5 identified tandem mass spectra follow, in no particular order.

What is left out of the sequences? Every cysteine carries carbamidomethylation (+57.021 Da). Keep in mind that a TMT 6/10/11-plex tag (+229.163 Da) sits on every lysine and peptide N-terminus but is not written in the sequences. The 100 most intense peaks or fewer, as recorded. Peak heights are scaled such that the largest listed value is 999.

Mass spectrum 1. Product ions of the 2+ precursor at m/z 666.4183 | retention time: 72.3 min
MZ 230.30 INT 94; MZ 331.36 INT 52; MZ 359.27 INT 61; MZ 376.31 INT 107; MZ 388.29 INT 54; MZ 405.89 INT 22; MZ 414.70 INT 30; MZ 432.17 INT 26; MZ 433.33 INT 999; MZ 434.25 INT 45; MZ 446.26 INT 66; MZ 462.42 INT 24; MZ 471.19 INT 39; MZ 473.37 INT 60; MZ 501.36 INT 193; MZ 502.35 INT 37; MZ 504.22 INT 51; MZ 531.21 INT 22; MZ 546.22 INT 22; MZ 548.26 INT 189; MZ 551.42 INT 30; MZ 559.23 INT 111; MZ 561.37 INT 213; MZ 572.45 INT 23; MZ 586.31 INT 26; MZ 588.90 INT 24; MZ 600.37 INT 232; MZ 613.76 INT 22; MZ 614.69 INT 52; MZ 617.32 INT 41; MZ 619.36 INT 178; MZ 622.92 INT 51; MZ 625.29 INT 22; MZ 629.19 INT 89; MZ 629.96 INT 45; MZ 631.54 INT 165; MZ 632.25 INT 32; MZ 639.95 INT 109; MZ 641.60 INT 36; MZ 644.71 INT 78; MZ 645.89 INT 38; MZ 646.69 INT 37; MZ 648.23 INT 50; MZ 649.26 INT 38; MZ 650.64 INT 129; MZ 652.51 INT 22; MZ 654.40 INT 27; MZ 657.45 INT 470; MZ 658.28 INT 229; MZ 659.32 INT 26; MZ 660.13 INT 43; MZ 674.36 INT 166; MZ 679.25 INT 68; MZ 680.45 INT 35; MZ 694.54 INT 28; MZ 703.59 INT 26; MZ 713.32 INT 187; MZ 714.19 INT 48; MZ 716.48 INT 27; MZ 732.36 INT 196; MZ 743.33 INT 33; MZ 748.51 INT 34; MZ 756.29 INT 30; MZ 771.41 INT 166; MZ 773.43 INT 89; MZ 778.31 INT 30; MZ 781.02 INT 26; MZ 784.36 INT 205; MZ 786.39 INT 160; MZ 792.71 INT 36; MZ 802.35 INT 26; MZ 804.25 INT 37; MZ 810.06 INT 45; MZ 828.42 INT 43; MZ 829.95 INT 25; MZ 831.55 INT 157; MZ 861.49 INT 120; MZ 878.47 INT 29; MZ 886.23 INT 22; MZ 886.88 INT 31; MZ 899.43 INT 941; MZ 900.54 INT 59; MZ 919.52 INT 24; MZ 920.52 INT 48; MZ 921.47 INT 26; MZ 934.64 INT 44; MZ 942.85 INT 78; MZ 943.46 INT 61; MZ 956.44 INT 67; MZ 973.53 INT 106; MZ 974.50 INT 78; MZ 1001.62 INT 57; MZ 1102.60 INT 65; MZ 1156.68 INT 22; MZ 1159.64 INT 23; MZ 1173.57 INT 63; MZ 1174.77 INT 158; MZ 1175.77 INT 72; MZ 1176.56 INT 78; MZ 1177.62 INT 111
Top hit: ESLVLGQK [99%]
Elemental formula: C54[13C]8H108N12[15N]2O17
Theoretical neutral mass: 1330.8226 Da
Backbone bonds with an ion: 7 of 7
Observed mass: 1330.822 Da
Fragment annotation:
- 376.31: y1
- 446.26: b2
- 504.22: y2
- 531.21: a3
- 559.23: b3
- 561.37: y3
- 657.45: precursor-H2O^2
- 674.36: y4
- 771.41: b5
- 773.43: y5
- 828.42: b6
- 956.44: b7
- 973.53: y7
- 974.50: y7+i

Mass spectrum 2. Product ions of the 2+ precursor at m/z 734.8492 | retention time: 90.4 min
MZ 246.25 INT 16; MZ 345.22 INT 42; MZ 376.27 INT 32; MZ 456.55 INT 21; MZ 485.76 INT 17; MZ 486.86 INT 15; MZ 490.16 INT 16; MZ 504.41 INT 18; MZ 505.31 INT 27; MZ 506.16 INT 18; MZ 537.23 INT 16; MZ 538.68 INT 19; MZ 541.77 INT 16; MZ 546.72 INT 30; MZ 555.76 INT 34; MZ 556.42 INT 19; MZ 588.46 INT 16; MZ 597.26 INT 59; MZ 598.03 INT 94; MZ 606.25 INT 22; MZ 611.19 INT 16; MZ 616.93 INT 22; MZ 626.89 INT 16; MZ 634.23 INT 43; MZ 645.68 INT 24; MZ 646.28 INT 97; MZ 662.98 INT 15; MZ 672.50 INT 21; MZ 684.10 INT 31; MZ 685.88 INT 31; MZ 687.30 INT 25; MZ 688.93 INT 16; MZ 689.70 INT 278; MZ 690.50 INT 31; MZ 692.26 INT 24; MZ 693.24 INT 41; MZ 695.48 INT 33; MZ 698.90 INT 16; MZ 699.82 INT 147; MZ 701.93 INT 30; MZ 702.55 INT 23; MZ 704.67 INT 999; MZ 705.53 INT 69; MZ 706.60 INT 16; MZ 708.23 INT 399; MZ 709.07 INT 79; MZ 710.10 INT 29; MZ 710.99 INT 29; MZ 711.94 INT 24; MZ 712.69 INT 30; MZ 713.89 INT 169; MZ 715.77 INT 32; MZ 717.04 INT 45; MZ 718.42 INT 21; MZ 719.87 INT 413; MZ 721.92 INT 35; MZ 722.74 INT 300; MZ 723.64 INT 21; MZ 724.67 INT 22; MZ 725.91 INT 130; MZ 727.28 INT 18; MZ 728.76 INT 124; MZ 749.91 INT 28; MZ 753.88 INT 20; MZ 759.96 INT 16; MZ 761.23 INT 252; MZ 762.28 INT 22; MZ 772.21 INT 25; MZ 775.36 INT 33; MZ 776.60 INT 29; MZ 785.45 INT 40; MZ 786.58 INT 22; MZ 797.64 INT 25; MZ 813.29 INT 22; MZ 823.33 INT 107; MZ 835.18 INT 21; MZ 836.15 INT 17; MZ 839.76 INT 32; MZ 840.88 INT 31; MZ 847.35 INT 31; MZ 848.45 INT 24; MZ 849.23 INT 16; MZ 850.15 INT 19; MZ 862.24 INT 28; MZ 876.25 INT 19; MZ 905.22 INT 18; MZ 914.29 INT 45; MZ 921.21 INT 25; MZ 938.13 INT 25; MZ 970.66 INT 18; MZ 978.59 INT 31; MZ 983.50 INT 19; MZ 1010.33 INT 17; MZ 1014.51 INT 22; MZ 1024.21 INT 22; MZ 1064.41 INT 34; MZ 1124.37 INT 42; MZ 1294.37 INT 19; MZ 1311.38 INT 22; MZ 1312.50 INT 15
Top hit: DWDDFGVTER [99%]
Elemental formula: C62[13C]4H94N15[15N]O22
Theoretical neutral mass: 1467.6833 Da
Backbone bonds with an ion: 4 of 9
Observed mass: 1467.684 Da
Fragment annotation:
- 345.22: b1
- 646.28: b3
- 708.23: y6
- 709.07: y6+i
- 725.91: precursor-H2O^2
- 761.23: b4
- 762.28: b4+i
- 823.33: y7
- 1064.41: b7
- 1124.37: y9

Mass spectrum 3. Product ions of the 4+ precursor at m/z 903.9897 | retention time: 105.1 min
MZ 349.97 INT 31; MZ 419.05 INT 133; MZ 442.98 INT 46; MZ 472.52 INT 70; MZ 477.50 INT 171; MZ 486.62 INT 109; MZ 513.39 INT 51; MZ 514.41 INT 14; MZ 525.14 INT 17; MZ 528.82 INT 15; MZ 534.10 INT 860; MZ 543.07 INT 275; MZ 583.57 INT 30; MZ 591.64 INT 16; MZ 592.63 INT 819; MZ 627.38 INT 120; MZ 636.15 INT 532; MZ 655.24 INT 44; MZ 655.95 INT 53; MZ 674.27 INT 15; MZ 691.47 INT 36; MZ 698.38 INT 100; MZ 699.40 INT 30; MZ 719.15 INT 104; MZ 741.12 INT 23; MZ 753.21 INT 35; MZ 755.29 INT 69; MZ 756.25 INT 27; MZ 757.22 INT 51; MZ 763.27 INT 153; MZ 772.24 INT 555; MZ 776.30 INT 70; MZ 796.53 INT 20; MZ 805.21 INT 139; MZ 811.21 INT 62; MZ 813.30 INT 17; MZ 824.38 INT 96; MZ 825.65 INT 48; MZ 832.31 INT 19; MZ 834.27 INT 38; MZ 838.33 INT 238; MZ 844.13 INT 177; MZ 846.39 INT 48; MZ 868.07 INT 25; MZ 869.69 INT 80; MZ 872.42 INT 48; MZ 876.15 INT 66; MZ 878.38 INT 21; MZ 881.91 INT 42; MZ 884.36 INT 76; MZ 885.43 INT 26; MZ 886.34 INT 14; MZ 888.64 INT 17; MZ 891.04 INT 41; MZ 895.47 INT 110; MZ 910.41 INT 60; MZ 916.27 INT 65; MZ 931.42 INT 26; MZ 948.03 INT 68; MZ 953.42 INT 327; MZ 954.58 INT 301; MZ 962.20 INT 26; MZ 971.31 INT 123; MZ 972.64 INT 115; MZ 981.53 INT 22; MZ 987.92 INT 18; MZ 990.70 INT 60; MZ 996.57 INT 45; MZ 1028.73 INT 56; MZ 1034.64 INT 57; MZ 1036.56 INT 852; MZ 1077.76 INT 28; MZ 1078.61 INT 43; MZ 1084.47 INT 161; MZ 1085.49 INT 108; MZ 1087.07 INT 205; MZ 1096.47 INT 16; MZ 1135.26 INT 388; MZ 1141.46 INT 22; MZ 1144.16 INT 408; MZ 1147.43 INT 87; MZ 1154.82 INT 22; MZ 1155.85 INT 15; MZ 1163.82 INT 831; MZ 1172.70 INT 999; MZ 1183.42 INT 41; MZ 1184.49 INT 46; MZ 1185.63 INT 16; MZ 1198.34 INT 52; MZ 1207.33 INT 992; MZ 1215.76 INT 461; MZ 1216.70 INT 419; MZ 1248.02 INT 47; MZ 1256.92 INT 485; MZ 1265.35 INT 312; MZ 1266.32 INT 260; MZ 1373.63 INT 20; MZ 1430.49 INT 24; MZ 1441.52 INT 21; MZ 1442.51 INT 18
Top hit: IEPEWSIVSGNTPIAVWGTHLDLIQNPQIR [99%]
Elemental formula: C162[13C]4H259N42[15N]O47
Theoretical neutral mass: 3611.9303 Da
Backbone bonds with an ion: 13 of 29
Observed mass: 3611.930 Da
Fragment annotation:
- 513.39: y4
- 514.41: y4+i
- 543.07: b7^2
- 627.38: y5
- 698.38: b4
- 699.40: b4+i
- 755.29: y6
- 756.25: y6+i
- 844.13: y23^3
- 884.36: b5
- 885.43: b5+i
- 895.47: y15^2
- 953.42: b6-H2O or b16-H2O^2
- 962.20: b16^2
- 971.31: b6
- 972.64: y26^3
- 981.53: y8
- 1036.56: y18^2
- 1078.61: y9-H2O
- 1084.47: b7
- 1085.49: b7+i
- 1087.07: y19^2
- 1215.76: y22^2
- 1265.35: y23^2

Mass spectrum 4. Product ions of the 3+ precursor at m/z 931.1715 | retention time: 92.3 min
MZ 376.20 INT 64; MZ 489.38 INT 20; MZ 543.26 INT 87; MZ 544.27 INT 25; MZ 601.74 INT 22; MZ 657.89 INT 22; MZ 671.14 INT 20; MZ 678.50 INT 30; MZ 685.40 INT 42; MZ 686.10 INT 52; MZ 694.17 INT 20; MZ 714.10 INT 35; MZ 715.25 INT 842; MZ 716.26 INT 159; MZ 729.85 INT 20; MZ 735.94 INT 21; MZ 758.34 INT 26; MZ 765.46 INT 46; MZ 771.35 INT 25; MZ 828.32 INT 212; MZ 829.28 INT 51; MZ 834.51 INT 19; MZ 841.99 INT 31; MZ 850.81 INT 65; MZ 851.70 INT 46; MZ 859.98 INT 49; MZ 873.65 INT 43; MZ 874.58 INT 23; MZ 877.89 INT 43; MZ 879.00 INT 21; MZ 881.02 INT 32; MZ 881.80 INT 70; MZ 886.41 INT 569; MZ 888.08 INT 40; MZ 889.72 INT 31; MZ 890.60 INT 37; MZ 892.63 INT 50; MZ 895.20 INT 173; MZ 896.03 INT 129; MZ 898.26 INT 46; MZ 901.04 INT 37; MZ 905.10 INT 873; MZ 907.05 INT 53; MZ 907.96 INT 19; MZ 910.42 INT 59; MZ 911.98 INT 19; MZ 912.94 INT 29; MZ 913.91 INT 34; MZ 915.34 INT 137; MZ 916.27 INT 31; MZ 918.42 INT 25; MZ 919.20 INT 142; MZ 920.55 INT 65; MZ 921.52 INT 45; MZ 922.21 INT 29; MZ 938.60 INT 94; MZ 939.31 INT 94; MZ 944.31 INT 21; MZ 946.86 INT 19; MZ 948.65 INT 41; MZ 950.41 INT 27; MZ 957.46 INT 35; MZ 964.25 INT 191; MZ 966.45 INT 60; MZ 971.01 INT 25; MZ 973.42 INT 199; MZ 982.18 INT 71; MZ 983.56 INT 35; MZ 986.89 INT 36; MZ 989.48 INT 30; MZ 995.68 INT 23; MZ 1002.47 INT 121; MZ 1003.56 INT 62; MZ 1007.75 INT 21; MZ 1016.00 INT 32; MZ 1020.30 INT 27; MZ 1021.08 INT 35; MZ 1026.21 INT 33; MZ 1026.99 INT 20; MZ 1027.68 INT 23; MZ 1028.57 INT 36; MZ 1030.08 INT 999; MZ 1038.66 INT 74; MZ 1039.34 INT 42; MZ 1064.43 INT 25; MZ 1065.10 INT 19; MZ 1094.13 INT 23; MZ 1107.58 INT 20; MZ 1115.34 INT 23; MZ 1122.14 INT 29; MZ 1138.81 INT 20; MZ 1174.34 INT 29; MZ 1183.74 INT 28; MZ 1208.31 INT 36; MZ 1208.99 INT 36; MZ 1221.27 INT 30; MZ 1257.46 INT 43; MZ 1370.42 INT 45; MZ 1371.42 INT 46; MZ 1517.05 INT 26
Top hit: LSLPMQETQLCSTASSLPLEK [99%]
Elemental formula: C115[13C]8H209N27[15N]2O39S2
Theoretical neutral mass: 2790.4913 Da
Backbone bonds with an ion: 9 of 20
Observed mass: 2790.493 Da
Fragment annotation:
- 376.20: y1
- 543.26: b3
- 544.27: b3+i
- 715.25: y4
- 716.26: y4+i
- 771.35: b5
- 828.32: y5
- 829.28: y5+i
- 886.41: b14-H2O^2
- 895.20: b14^2
- 915.34: y6
- 916.27: y6+i
- 939.31: b15^2
- 973.42: b16-H2O^2
- 1002.47: y7
- 1003.56: y7+i
- 1028.57: b7
- 1030.08: b17-H2O^2
- 1257.46: b9

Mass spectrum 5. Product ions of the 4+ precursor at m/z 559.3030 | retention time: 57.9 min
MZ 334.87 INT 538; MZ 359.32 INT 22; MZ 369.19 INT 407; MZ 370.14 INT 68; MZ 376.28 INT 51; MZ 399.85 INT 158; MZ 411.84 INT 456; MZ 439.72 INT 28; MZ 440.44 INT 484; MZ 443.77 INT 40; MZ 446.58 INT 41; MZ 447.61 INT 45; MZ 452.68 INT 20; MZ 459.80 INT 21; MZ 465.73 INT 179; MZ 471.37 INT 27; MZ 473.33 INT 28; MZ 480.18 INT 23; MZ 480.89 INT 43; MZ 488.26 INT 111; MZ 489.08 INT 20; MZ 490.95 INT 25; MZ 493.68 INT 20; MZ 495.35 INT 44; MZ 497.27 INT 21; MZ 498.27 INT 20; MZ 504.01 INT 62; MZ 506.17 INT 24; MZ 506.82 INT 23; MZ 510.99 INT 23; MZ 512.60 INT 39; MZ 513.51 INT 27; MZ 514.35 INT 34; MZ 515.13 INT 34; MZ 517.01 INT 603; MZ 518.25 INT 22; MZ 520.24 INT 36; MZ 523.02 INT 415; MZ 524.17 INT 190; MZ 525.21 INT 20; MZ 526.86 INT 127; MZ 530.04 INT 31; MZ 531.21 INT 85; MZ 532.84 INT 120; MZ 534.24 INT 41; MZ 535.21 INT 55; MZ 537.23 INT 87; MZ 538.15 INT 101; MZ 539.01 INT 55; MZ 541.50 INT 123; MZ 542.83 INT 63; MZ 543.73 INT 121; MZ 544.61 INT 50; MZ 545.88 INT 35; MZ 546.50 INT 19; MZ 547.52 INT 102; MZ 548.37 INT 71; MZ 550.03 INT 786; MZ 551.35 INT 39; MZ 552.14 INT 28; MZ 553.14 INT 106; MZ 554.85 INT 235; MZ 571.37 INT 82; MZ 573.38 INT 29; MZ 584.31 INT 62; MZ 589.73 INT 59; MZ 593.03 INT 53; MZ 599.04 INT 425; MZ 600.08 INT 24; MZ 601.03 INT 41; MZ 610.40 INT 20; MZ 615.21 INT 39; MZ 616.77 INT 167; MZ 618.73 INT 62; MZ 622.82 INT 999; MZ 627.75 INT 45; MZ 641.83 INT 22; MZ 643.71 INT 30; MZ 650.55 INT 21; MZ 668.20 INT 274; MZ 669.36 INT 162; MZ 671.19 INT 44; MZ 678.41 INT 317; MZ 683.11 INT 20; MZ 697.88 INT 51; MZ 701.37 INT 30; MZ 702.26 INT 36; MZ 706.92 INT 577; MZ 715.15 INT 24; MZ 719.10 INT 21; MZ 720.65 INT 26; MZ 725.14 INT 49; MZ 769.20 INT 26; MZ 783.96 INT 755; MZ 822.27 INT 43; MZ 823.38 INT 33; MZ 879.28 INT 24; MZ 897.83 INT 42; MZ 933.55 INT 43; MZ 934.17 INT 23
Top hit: IVAERPGTNSTGPGPMAPPR [99%]
Elemental formula: C93[13C]4H161N28[15N]O29S
Theoretical neutral mass: 2233.1840 Da
Backbone bonds with an ion: 6 of 19
Observed mass: 2233.183 Da
Fragment annotation:
- 334.87: y6^2
- 369.19: y3
- 370.14: y3+i
- 399.85: b5^2
- 411.84: y8^2
- 440.44: y4 or y9^2
- 553.14: y5-H2O
- 554.85: precursor-H2O^4
- 571.37: y5
- 668.20: y6
- 678.41: b11^2
- 706.92: b12^2
- 783.96: b14^2

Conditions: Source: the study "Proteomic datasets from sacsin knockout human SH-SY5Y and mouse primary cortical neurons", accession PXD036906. The specimen is from Mus musculus. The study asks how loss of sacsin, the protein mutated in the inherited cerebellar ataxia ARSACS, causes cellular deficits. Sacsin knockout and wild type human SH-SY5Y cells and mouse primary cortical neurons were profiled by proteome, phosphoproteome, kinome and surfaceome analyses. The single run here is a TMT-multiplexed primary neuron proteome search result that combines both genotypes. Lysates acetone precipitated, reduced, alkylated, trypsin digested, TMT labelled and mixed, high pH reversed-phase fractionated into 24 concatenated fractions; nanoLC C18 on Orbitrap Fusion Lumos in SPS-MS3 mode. The enzyme used for digestion was trypsin. Fragmented by CID. MS2 resolution: low (0.5 m/z tolerance).